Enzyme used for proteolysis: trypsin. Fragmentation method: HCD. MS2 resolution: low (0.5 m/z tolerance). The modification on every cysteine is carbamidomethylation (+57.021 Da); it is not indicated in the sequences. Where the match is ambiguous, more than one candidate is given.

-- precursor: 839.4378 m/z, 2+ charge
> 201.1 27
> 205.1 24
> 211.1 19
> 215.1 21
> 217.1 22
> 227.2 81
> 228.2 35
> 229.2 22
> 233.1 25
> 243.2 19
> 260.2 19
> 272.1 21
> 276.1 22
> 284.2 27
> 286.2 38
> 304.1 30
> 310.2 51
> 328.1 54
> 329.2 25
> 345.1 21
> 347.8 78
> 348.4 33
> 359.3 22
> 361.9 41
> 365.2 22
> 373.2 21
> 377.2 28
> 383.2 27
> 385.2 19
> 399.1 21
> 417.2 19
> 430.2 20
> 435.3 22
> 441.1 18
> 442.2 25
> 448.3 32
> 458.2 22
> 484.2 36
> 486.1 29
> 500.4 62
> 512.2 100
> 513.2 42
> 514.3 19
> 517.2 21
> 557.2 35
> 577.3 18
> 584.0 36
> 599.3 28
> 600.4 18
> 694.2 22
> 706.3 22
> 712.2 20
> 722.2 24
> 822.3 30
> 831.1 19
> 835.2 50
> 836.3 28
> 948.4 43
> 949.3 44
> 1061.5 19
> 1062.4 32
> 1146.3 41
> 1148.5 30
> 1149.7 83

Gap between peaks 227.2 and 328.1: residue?
The gap comes to 100.9. The residue that fits is threonine (T), residue mass 101.0.

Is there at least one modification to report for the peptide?
No modification to report.

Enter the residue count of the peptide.
Residue count: 15.

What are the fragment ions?
y2 276.1; y3 377.2; y4 448.3; y5 577.3; y6 706.3; y7 835.2; y8 948.4; y9 1061.5; y10 1148.5; b2 227.2; b3 328.1; y4-H2O 430.2; b3-H2O 310.2; b5-H2O 512.2; b6-H2O 599.3; b5-H2O isotope 513.2; y7 isotope 836.3

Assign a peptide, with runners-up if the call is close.
1. LLTMASLIEEEATEK - secure

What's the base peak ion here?
Ion b5-H2O is the peak at m/z 512.2: the first 5 residues (LLTMA), charge 1+ after loss of water.